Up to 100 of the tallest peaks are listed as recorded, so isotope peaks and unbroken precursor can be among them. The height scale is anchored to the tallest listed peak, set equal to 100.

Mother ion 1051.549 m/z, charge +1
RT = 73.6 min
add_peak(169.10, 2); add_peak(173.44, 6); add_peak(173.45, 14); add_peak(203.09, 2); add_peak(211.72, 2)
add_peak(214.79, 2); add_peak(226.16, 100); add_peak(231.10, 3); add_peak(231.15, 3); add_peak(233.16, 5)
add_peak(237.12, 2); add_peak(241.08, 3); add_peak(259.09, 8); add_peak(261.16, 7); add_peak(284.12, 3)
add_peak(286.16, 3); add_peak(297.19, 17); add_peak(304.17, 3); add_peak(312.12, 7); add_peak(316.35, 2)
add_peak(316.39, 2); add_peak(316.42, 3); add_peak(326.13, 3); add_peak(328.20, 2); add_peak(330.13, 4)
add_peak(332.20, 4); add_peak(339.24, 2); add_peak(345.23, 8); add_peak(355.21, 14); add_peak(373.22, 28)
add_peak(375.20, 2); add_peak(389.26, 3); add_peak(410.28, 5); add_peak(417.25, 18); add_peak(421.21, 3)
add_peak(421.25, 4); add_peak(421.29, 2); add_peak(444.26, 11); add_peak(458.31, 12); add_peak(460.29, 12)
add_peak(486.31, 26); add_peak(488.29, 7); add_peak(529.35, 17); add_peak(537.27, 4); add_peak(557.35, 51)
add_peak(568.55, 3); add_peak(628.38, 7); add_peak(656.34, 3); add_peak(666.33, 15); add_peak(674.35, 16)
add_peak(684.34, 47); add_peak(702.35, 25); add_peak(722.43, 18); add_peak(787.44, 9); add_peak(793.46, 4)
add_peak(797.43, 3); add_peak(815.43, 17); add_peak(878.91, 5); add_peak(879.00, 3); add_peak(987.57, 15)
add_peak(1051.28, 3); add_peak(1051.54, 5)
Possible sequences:
1) EEAPKFLAF [99%]
Modifications: none; Formula: C51H74N10O14; Monoisotopic mass: 1050.5386 Da; Intensity explained: 49%; Protein match: Trafficking protein particle complex subunit 6A (TRAPPC6A, O75865); Protein positions: 114-122; Residues whose order the peaks leave open: P4-F6, A8-F9
Labelled peaks:
| m/z | ion |
|---|---|
| 231.10 | a2 |
| 237.12 | y2 |
| 259.09 | b2 |
| 297.19 | APK internal |
| 330.13 | b3 |
| 332.20 | y3-H2O |
| 373.22 | PKF internal |
| 389.26 | KFL internal |
| 444.26 | APKF internal |
| 460.29 | KFLA internal |
| 486.31 | PKFL internal |
| 537.27 | b5-H2O |
| 557.35 | PKFLA internal |
| 674.35 | a6 |
| 684.34 | b6-H2O |
| 702.35 | b6 |
| 722.43 | y6 |
| 787.44 | a7 |
| 793.46 | y7 |
| 797.43 | b7-H2O |
| 815.43 | b7 |

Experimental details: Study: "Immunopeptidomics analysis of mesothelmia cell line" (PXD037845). The sample originates from Homo sapiens. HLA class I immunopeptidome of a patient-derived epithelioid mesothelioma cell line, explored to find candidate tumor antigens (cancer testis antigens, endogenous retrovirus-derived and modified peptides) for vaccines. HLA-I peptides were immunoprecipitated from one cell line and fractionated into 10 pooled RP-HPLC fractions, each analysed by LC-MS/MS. The peptides were measured without protease digestion. The peptides were measured on Orbitrap Fusion.